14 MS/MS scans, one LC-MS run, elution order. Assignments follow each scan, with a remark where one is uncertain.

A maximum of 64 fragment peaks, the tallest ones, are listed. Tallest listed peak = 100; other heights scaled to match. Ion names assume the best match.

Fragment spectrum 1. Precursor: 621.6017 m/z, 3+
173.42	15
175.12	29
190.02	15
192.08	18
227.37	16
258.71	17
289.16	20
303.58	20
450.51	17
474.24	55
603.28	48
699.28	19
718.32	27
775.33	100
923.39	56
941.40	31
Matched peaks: 775.33 -> y7, 923.39 -> b8-H2O, 474.24 -> y4, 603.28 -> y5, 941.40 -> b8, 175.12 -> y1, 718.32 -> y6, 289.16 -> y2
Sequence: PPHYEETSFGDEGQNR
Probability: 90%
Competing matches: -
Formula: C79H111N23O30; Theoretical neutral mass: 1861.7867 Da; Protein's organism: Bos taurus; Precursor neutral mass: 1861.783 Da

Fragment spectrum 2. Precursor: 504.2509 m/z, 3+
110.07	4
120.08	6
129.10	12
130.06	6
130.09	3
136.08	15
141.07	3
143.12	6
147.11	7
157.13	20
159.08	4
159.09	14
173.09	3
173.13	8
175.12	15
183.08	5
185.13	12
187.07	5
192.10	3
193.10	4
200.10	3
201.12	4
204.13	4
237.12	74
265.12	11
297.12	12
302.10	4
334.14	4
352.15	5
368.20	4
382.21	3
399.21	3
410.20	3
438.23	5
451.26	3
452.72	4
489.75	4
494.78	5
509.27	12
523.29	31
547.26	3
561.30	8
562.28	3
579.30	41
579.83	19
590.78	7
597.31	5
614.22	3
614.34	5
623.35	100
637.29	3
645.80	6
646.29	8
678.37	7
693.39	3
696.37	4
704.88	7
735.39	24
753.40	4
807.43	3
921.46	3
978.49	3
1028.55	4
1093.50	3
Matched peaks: 129.10 -> y1-H2O, 147.11 -> y1, 120.08 -> immonium F, 143.12 -> a2, 978.49 -> b9, 130.09 -> y1-NH3, 1093.50 -> b10
Sequence: IGGIFFDDLDSPSK
Probability: 40%
Competing matches: -
Precursor neutral mass: 1509.731 Da

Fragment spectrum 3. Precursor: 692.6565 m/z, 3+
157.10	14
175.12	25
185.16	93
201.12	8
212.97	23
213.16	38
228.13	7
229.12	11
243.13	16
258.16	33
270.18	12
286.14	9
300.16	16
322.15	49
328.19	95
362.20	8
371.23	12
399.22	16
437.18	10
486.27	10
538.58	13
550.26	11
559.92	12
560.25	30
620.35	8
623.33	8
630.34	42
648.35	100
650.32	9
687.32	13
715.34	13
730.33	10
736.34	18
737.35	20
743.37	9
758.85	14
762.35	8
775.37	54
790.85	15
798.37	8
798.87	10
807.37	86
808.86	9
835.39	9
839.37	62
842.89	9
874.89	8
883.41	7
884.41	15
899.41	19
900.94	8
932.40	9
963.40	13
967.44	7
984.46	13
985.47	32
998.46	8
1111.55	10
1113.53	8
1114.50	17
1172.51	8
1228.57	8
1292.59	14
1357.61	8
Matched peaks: 328.19 -> b3, 185.16 -> a2, 807.37 -> y15-CH4SO(2+), 839.37 -> y15(2+), 322.15 -> y2, 213.16 -> b2, 258.16 -> y2-CH4SO, 175.12 -> y1, 399.22 -> b4, 300.16 -> internal-LDA, 790.85 -> y14(2+), 758.85 -> y14-CH4SO(2+), 687.32 -> y5, 371.23 -> a4, 550.26 -> y4, 437.18 -> y3, 486.27 -> y4-CH4SO, 932.40 -> y17(2+), 842.89 -> y16-CH4SO(2+), 623.33 -> y5-CH4SO, 874.89 -> y16(2+)
Sequence: VLDAPGGGSMLVM[Dioxidation]EHLDM[Oxidation]R
Probability: 55%
Competing matches: VLDAPGGGSM[Dioxidation]LVMEHLDM[Oxidation]R (confidence 35%)
Protein's organism: Bos taurus; Precursor neutral mass: 2074.948 Da

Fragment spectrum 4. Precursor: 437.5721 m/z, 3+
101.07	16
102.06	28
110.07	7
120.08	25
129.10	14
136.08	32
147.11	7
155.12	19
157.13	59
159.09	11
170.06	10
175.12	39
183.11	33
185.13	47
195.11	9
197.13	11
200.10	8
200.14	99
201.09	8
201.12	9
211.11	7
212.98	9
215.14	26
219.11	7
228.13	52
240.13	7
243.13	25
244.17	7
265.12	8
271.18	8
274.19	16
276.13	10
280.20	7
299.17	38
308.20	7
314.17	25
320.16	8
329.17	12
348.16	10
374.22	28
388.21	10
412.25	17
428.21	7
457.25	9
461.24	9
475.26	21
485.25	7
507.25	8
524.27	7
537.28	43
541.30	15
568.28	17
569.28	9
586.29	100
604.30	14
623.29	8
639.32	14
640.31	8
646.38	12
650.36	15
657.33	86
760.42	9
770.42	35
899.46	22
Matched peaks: 586.29 -> y5, 200.14 -> a2, 657.33 -> y6, 157.13 -> internal-LA-CO, 228.13 -> b2, 185.13 -> internal-LA, 175.12 -> y1, 299.17 -> b3, 770.42 -> y7, 102.06 -> immonium E, 215.14 -> internal-LE-CO, 314.17 -> internal-ALE, 243.13 -> internal-LE, 899.46 -> y8, 475.26 -> y4, 568.28 -> y5-H2O, 412.25 -> b4, 274.19 -> y2, 541.30 -> b5, 639.32 -> y6-H2O, 329.17 -> y6(2+), 457.25 -> y4-H2O, 320.16 -> y6-H2O(2+), 640.31 -> y6-NH3, 271.18 -> a3, 211.11 -> b2-NH3, 524.27 -> b5-NH3
Sequence: NLALELAE[Dehydrated]SNVR
Probability: 80%
Competing matches: NLALELAES[Dehydrated]NVR (confidence 10%)
Protein's organism: Bos taurus; Precursor neutral mass: 1309.694 Da

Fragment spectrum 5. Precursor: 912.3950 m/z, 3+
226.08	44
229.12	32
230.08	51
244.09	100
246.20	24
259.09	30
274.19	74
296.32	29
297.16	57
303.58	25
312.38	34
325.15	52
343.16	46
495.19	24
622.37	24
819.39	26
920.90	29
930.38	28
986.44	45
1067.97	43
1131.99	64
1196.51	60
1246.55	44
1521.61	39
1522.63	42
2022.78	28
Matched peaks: 244.09 -> b2, 274.19 -> y2, 1131.99 -> y17(2+), 1196.51 -> y18(2+), 325.15 -> b3-H2O, 343.16 -> b3, 226.08 -> b2-H2O, 1521.61 -> y11, 229.12 -> internal-VE, 259.09 -> internal-EE
Sequence: ENVEEYLQAHWEEEEC[Propionamide]QQDVR at M+1
Probability: 90%
Competing matches: -
Formula: C115H168N32O44S; Theoretical neutral mass: 2733.1613 Da; Protein's organism: Bos taurus; Precursor neutral mass: 2734.163 Da (M+1 peak)

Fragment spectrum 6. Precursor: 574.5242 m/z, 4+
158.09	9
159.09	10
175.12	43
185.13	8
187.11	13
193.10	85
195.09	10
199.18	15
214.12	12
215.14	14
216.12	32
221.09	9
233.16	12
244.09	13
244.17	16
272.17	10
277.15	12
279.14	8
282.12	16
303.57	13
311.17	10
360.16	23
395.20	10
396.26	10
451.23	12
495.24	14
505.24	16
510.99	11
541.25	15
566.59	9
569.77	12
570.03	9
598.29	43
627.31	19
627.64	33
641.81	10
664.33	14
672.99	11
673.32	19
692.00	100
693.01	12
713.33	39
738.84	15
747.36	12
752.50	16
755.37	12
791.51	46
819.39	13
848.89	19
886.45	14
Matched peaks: 692.00 -> y17(3+), 193.10 -> a2, 598.29 -> y4, 175.12 -> y1, 713.33 -> y5, 627.64 -> y15(3+) 13C, 673.32 -> y16(3+) 13C, 627.31 -> y15(3+), 848.89 -> b15(2+), 282.12 -> internal-GHS, 664.33 -> y10(2+), 755.37 -> b7, 569.77 -> p-H2O(4+), 451.23 -> y3, 672.99 -> y16(3+), 195.09 -> internal-GH, 158.09 -> y1-NH3, 570.03 -> p-NH3(4+), 221.09 -> b2
Sequence: GYGHSRPPDRDFPVDFFER at M+1
Probability: 99%
Competing matches: -
Formula: C104H144N30O30; Theoretical neutral mass: 2293.0665 Da; Protein's organism: Bos taurus; Precursor neutral mass: 2294.068 Da (M+1 peak)

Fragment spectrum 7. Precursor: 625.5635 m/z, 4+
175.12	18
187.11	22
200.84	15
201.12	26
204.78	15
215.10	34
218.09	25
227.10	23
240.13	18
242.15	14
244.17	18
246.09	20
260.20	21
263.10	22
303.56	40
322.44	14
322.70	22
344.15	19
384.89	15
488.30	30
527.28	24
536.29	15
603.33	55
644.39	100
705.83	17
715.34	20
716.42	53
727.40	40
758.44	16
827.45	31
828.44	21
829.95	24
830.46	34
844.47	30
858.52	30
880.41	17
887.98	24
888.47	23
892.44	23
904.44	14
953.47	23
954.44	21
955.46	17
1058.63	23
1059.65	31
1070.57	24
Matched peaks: 603.33 -> y5, 716.42 -> y6, 830.46 -> y14(2+) 13C, 827.45 -> y7-NH3, 488.30 -> y4, 844.47 -> y7, 218.09 -> a2, 829.95 -> y14(2+), 527.28 -> y9-NH3(2+), 1070.57 -> y9, 953.47 -> b9, 260.20 -> y2, 246.09 -> b2, 344.15 -> internal-LDD, 705.83 -> b13-H2O(2+)
Sequence: AC[Propionamide]VVHGSDLKDMTPEQLDDILK at M+1
Probability: 90%
Competing matches: -
Formula: C106H176N28O37S2; Theoretical neutral mass: 2497.2193 Da; Protein's organism: Bos taurus; Precursor neutral mass: 2498.225 Da (M+1 peak)

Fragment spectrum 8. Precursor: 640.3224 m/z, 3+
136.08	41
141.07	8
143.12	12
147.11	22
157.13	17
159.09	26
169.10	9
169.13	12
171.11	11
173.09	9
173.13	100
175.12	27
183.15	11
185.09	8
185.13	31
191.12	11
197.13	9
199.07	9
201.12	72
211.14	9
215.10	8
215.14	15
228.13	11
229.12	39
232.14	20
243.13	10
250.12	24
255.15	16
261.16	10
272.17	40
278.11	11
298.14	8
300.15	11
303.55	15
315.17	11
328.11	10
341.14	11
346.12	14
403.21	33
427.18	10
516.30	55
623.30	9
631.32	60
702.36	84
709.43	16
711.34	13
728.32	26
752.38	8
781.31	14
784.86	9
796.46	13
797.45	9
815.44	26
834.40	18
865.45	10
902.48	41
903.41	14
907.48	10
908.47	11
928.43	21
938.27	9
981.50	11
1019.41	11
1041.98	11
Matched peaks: 702.36 -> y6, 201.12 -> a2, 631.32 -> y5, 516.30 -> y4, 902.48 -> y8, 272.17 -> y2, 229.12 -> b2, 403.21 -> y3, 185.13 -> internal-LA, 175.12 -> y1, 815.44 -> y7, 157.13 -> internal-LA-CO, 255.15 -> y2-NH3, 215.14 -> internal-IT, 346.12 -> internal-EES, 300.15 -> internal-LAD, 427.18 -> b4-H2O, 328.11 -> internal-EES-H2O, 197.13 -> internal-IT-H2O
Sequence: VEESITEDLSLADLMPR at M+1
Probability: 99%
Competing matches: -
Formula: C81H136N20O31S; Theoretical neutral mass: 1916.9401 Da; Precursor neutral mass: 1917.945 Da (M+1 peak)

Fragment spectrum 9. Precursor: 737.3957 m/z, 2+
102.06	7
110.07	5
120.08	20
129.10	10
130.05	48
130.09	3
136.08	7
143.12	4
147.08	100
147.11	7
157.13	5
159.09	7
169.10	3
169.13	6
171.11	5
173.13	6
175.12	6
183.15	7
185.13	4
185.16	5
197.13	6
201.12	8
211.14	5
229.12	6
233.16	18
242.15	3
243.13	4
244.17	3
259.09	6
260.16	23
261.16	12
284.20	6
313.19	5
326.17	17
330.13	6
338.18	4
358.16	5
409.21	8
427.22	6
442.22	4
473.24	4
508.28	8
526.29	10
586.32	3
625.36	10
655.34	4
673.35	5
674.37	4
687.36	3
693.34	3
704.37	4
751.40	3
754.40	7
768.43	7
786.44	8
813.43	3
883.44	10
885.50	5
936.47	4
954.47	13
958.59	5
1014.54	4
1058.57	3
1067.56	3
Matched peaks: 147.08 -> y1, 130.05 -> y1-NH3, 260.16 -> y2, 120.08 -> immonium F, 233.16 -> a2, 326.17 -> internal-PVE, 261.16 -> b2, 625.36 -> internal-PVETVV, 526.29 -> internal-PVETV, 201.12 -> internal-TV, 786.44 -> b7, 102.06 -> immonium E, 768.43 -> b7-H2O, 169.13 -> internal-PV-CO, 427.22 -> internal-PVET, 259.09 -> internal-EE, 330.13 -> internal-EEA, 229.12 -> internal-VE, 173.13 -> internal-TV-CO, 197.13 -> internal-PV, 313.19 -> y3-H2O, 157.13 -> internal-AI-CO, 358.16 -> internal-VEE, 885.50 -> b8, 243.13 -> y2-NH3, 473.24 -> internal-FPVE, 185.13 -> internal-AI, 242.15 -> y2-H2O, 586.32 -> b5
Sequence: IFPVETVVEEAIQ
Probability: 99%
Competing matches: -
Formula: C68H108N14O22; Theoretical neutral mass: 1472.7763 Da; Precursor neutral mass: 1472.777 Da

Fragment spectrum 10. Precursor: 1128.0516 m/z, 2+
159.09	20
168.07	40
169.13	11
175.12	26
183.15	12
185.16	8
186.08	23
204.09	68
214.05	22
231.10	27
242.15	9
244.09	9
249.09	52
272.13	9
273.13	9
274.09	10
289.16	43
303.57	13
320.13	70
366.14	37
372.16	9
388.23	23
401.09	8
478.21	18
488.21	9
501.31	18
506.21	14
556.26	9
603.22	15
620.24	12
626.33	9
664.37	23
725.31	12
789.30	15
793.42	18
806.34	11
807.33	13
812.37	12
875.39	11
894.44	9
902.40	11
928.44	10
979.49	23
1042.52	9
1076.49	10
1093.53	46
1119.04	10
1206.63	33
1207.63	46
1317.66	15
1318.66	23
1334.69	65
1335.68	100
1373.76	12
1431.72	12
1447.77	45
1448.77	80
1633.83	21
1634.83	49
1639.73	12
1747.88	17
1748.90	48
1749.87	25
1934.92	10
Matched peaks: 1335.68 -> y10 13C, 1448.77 -> y11 13C, 320.13 -> b3, 1334.69 -> y10, 249.09 -> b2, 1634.83 -> y12 13C, 1207.63 -> y9 13C, 1093.53 -> y8, 1447.77 -> y11, 289.16 -> y2, 1206.63 -> y9, 175.12 -> y1, 388.23 -> y3, 664.37 -> y5, 979.49 -> y7, 1318.66 -> y10-NH3 13C, 1633.83 -> y12, 159.09 -> immonium W, 478.21 -> a4, 501.31 -> y4, 793.42 -> y6, 1747.88 -> y13, 603.22 -> b5-NH3, 1317.66 -> y10-NH3, 789.30 -> b6-NH3, 506.21 -> b4, 620.24 -> b5, 806.34 -> b6, 902.40 -> b7-NH3, 242.15 -> internal-IQ, 272.13 -> y2-NH3
Sequence: TM[Oxidation]AWNWIQLNWEYLVNR at M+2
Probability: 99%
Competing matches: -
Formula: C105H149N27O27S; Theoretical neutral mass: 2252.0837 Da; Protein's organism: Bos taurus; Precursor neutral mass: 2254.089 Da (M+2 peak)

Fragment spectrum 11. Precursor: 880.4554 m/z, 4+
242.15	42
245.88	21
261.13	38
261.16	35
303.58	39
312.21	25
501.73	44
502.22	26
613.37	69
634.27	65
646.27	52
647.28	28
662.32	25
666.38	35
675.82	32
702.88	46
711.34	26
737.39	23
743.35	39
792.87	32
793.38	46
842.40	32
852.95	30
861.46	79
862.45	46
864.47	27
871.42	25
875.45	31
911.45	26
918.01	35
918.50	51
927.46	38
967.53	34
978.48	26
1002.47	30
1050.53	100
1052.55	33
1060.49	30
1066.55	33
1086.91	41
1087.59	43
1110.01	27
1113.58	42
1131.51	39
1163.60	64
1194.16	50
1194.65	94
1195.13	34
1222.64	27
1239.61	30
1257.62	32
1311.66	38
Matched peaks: 1050.53 -> y9, 861.46 -> y15(2+), 613.37 -> y5, 1163.60 -> y10, 918.50 -> y16(2+) 13C, 1194.16 -> y22(2+), 702.88 -> y12(2+), 793.38 -> b15(2+) 13C, 501.73 -> b9(2+), 242.15 -> internal-GLA, 1131.51 -> b10, 927.46 -> b18(2+), 261.13 -> b2, 918.01 -> y16(2+), 967.53 -> y17(2+), 842.40 -> b16(2+), 792.87 -> b15(2+), 1002.47 -> b9, 852.95 -> y15-NH3(2+), 864.47 -> y7
Sequence: YPSFVEAAHEPDGLAVLGIFLQIGEHNPQLQK at M+1
Probability: 90%
Competing matches: -
Formula: C162H245N41O47; Theoretical neutral mass: 3516.8042 Da; Protein's organism: Bos taurus; Precursor neutral mass: 3517.792 Da (M+1 peak)

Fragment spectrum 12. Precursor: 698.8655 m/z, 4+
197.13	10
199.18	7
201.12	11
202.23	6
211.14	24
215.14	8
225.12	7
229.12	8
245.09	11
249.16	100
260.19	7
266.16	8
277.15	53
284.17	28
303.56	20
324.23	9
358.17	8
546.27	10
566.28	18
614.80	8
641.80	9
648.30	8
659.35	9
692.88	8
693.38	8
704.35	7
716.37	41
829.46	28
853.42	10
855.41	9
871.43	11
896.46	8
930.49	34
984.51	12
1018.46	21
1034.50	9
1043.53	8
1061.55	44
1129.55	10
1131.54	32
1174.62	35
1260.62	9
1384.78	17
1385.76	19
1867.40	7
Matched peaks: 249.16 -> a2, 277.15 -> b2, 1061.55 -> y9, 716.37 -> y6, 1174.62 -> y10, 930.49 -> y8, 284.17 -> y2, 829.46 -> y7, 211.14 -> internal-PL, 1384.78 -> y12, 245.09 -> internal-M[Oxidation]P, 201.12 -> internal-VT, 1129.55 -> b10-H2O, 197.13 -> internal-TL-H2O, 546.27 -> y4, 324.23 -> internal-PLL, 659.35 -> y5, 693.38 -> y12(2+) 13C, 215.14 -> internal-TL, 692.88 -> y12(2+), 266.16 -> y2-H2O, 1043.53 -> y9-H2O, 704.35 -> b12(2+)
Sequence: LYLYAAHDVTLM[Oxidation]PLLMTLGIFDHK at M+1
Probability: 90%
Competing matches: -
Formula: C131H203N29O34S2; Theoretical neutral mass: 2790.4489 Da; Protein's organism: Bos taurus; Precursor neutral mass: 2791.433 Da (M+1 peak)

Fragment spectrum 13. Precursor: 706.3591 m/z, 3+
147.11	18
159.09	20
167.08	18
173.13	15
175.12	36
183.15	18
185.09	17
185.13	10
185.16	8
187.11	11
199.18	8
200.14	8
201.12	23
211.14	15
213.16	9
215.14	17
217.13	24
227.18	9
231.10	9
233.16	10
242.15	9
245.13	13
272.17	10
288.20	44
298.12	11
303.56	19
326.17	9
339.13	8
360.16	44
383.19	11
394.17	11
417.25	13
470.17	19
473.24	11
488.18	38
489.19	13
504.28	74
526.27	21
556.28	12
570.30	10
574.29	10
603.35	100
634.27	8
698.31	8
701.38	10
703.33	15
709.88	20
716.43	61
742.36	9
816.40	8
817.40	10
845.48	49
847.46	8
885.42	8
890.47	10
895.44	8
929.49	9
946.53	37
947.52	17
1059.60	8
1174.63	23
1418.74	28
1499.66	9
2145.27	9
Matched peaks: 603.35 -> y5, 504.28 -> y4, 716.43 -> y6, 845.48 -> y7, 288.20 -> y2, 360.16 -> internal-PFD, 488.18 -> b5, 946.53 -> y8, 175.12 -> y1, 1418.74 -> y12, 217.13 -> internal-PF-CO, 1174.63 -> y10, 526.27 -> internal-PSMPL, 709.88 -> y12(2+), 470.17 -> b5-H2O, 167.08 -> internal-PS-H2O, 183.15 -> internal-PL-CO, 185.09 -> internal-PS, 215.14 -> internal-LT, 703.33 -> internal-PFDLTE, 211.14 -> internal-PL, 245.13 -> internal-PF, 417.25 -> y3, 187.11 -> internal-VS, 473.24 -> internal-LPFD, 574.29 -> internal-PFDLT, 570.30 -> internal-PLPFD, 231.10 -> internal-TE, 213.16 -> internal-IV, 929.49 -> y8-NH3, 698.31 -> b7, 1059.60 -> y9, 185.16 -> internal-IV-CO, 339.13 -> b4-H2O
Sequence: GDPSMPLPFDLTEIVSELR at M+1
Probability: 99%
Competing matches: -
Formula: C94H150N22O31S; Theoretical neutral mass: 2115.0558 Da; Protein's organism: Bos taurus; Precursor neutral mass: 2116.055 Da (M+1 peak)

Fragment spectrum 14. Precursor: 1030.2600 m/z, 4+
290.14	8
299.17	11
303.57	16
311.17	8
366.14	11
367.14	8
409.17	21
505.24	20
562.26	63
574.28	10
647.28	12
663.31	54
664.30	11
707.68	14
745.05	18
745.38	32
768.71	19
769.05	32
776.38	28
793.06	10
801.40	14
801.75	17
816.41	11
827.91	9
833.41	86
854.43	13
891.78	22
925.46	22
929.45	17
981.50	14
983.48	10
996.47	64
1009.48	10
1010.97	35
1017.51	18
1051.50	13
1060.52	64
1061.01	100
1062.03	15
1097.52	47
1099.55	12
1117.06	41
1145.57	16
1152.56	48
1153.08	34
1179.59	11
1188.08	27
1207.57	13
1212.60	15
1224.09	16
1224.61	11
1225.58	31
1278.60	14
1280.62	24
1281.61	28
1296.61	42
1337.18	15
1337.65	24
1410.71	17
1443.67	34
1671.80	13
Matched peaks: 1061.01 -> b18(2+) 13C, 833.41 -> y8, 1060.52 -> b18(2+), 996.47 -> y9, 562.26 -> y5, 663.31 -> y6, 1152.56 -> b20(2+), 1097.52 -> y10, 1296.61 -> y12, 1117.06 -> b19(2+), 1010.97 -> b17(2+), 1443.67 -> y13, 769.05 -> b20(3+) 13C, 745.38 -> b19(3+) 13C, 1225.58 -> y11, 776.38 -> y7, 1188.08 -> b21(2+), 1280.62 -> b23(2+), 891.78 -> b24(3+), 409.17 -> b3, 505.24 -> y4, 768.71 -> b20(3+), 745.05 -> b19(3+), 1410.71 -> b25(2+), 929.45 -> b16(2+), 1337.18 -> b24(2+), 1278.60 -> y12-H2O, 1051.50 -> b18-H2O(2+), 1207.57 -> y11-H2O, 1179.59 -> b21-NH3(2+), 299.17 -> internal-ANL, 574.28 -> internal-PLTFD, 290.14 -> y2
Sequence: C[Propionamide]PHPLTFDVSNPLHLDYVIAAANLFAQTYGLTGSQDR at M+2
Probability: 90%
Competing matches: C[Propionamide]PHPLTFDVSNPLHLDYVIAAAN[Deamidated]LFAQTYGLTGSQDR at M+1 (confidence 10%)
Formula: C185H279N49O56S; Theoretical neutral mass: 4115.0211 Da; Protein's organism: Bos taurus; Precursor neutral mass: 4117.011 Da (M+2 peak)

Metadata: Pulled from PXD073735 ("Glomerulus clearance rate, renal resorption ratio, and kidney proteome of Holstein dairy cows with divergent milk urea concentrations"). The sample derives from Bos taurus. Conditions of this sample: strain: German Holstein; material: kidney cortex and medulla; medium: total mixed ration, 15% crude protein. The sample was digested using trypsin. Instrument | Q Exactive HF.